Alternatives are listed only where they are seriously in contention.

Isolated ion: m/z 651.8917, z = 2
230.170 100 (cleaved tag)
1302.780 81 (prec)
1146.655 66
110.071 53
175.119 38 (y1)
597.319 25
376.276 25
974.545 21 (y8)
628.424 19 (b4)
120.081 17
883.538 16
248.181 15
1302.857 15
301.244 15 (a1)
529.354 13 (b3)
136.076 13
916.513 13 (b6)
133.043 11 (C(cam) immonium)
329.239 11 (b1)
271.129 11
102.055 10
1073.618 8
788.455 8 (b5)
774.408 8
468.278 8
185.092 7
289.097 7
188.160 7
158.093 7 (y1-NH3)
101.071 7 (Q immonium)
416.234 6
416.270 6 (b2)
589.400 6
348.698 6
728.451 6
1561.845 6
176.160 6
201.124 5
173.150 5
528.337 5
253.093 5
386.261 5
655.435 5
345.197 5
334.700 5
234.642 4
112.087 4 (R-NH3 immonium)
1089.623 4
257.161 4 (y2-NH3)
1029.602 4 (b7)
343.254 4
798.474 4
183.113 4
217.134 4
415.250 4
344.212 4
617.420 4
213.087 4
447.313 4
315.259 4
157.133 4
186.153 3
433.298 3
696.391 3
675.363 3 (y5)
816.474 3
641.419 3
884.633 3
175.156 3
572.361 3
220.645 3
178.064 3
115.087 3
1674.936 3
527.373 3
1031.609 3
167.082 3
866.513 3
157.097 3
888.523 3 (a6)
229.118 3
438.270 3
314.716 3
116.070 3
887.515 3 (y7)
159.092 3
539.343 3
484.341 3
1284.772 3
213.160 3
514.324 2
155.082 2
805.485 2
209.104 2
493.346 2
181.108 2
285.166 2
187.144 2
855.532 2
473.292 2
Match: [TMT6plex]-VSLVC[Carbamidomethyl]QIVR
Chance of being right: 0.99
Modifications: a TMT 6/10/11-plex tag on the N-terminus and carbamidomethylation on C5 | Formula: C54[13C]4H104N15[15N]O15S | Mass error: -0.3 ppm | Intensity explained: 41% | Bonds covered: 8 of 8 | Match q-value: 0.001 | From protein: Dedicator of cytokinesis protein 5 (DOCK5, Q9H7D0) | Protein's organism: Homo sapiens | Measured neutral mass: 1301.769 Da | Residues the ladder does not order: none

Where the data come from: Species of origin: Homo sapiens. Cleaved with trypsin. The mass spectrometer was Q Exactive HF-X. Fragments with a clear isotope pattern were recalculated as singly charged ions.